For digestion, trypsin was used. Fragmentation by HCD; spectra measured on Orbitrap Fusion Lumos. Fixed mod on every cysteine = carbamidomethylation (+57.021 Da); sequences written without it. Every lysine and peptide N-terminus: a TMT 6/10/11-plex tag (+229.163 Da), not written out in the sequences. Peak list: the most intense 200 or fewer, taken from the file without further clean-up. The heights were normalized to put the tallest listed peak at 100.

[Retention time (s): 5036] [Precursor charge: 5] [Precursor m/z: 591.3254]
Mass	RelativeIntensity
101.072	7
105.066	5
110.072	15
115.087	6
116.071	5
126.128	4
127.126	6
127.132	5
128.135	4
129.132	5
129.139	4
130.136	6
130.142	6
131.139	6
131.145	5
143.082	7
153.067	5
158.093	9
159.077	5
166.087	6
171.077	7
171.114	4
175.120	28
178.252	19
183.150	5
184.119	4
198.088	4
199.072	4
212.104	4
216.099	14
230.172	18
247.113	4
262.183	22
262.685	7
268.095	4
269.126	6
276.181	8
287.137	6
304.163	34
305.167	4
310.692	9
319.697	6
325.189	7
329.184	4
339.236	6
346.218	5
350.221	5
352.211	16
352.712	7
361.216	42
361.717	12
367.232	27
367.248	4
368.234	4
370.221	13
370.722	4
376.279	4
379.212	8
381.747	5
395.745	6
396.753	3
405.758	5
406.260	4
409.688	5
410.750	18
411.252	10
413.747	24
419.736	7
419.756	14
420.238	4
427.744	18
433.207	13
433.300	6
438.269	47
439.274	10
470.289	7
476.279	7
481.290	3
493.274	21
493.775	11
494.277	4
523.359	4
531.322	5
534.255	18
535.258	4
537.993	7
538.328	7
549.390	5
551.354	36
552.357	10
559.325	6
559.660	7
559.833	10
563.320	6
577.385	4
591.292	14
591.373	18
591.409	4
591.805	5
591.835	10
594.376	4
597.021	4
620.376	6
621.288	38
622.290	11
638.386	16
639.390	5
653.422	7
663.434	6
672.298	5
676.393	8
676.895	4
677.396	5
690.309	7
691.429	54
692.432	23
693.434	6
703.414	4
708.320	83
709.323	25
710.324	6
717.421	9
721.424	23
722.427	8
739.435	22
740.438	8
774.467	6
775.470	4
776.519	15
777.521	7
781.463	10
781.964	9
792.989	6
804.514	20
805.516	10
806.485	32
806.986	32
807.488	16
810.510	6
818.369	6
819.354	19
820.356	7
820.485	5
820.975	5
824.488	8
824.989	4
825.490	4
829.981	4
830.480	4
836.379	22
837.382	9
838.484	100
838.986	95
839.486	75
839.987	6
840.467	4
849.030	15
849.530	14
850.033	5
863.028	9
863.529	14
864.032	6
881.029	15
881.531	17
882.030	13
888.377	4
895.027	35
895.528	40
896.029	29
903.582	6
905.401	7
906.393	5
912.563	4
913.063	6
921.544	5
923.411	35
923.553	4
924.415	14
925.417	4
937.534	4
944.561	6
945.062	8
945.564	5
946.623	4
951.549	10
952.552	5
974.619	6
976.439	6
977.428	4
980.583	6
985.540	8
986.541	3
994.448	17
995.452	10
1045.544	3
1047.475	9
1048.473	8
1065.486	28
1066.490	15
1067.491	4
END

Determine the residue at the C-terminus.
R, that is, arginine.

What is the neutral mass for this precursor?
Neutral mass = 5 × (m/z − 1.00728) = 2951.591 Da.

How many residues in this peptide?
Residues: 25.

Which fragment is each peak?
Q immonium (101.072); H immonium (110.072); internal AA-CO (115.087); tag reporter (126.128); tag reporter (127.126); tag reporter (127.132); tag reporter (128.135); tag reporter (129.132); tag reporter (129.139); tag reporter (130.136); tag reporter (130.142); tag reporter (131.139); tag reporter (131.145); internal AA (143.082); y_1-NH3 (158.093); internal AS (159.077); internal VA (171.114); y_1 (175.120); b_1²⁺ (184.119); internal SQ-H2O (198.088); internal SQ (216.099); whole tag (230.172); internal VM[Oxidation] (247.113); b_3²⁺ (276.181); y_2-NH3 (287.137); y_2 (304.163); y_2 M+1 (305.167); b_4-H2O²⁺ (310.692); b_4²⁺ (319.697); internal PIN (325.189); internal VAAS (329.184); a_1 (339.236); b_5-H2O²⁺ (361.216); b_5-H2O²⁺ M+1 (361.717); b_1 (367.232); internal PLR (367.248); b_1 M+1 (368.234); b_5²⁺ (370.221); b_5²⁺ M+1 (370.722); y_7-H2O²⁺ (409.688); b_6-H2O²⁺ (410.750); b_6-H2O²⁺ M+1 (411.252); b_6²⁺ (419.756); y_3 (433.207); b_2 (438.269); b_2 M+1 (439.274); internal RPIN (481.290); b_7²⁺ (493.274); b_7²⁺ M+1 (493.775); b_7²⁺ M+2 (494.277); a_3 (523.359); y_4 (534.255); y_4 M+1 (535.258); b_3 (551.354); b_3 M+1 (552.357); b_13³⁺ (559.325); b_13³⁺ M+1 (559.660); internal PLRPI (577.385); b_14³⁺ (597.021); b_4-H2O (620.376); y_5 (621.288); y_5 M+1 (622.290); b_4 (638.386); b_4 M+1 (639.390); b_10²⁺ (676.393); b_10²⁺ M+1 (676.895); b_10²⁺ M+2 (677.396); y_6-H2O (690.309); internal PLRPIN (691.429); internal PLRPIN M+1 (692.432); internal PLRPIN M+2 (693.434); y_6 (708.320); y_6 M+1 (709.323); y_6 M+2 (710.324); b_5-H2O (721.424); b_5-H2O M+1 (722.427); b_5 (739.435); b_5 M+1 (740.438); b_12²⁺ (781.463); b_12²⁺ M+1 (781.964); y_7-H2O (818.369); y_7-NH3 (819.354); y_7-NH3 M+1 (820.356); b_6-H2O (820.485); y_7 (836.379); y_7 M+1 (837.382); b_13²⁺ (838.484); b_13²⁺ M+1 (838.986); b_13²⁺ M+2 (839.486); b_13²⁺ M+3 (839.987); b_14²⁺ (895.027); b_14²⁺ M+1 (895.528); b_14²⁺ M+2 (896.029); y_8-H2O (905.401); y_8-NH3 (906.393); b_7-CH4SO (921.544); y_8 (923.411); y_8 M+1 (924.415); y_8 M+2 (925.417); b_15²⁺ (944.561); b_15²⁺ M+1 (945.062); b_15²⁺ M+2 (945.564); y_9-H2O (976.439); y_9-NH3 (977.428); b_7 (985.540); b_7 M+1 (986.541); y_9 (994.448); y_9 M+1 (995.452); y_10-H2O (1047.475); y_10-H2O M+1 (1048.473); y_10 (1065.486); y_10 M+1 (1066.490); y_10 M+2 (1067.491)

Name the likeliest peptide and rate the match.
HAISTVM[Oxidation]PLRPINLVAASQSSTEER (prob. 0.99)

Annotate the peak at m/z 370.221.
The m/z 370.221 peak is b_5²⁺, meaning the first 5 residues (HAIST), charge 2+.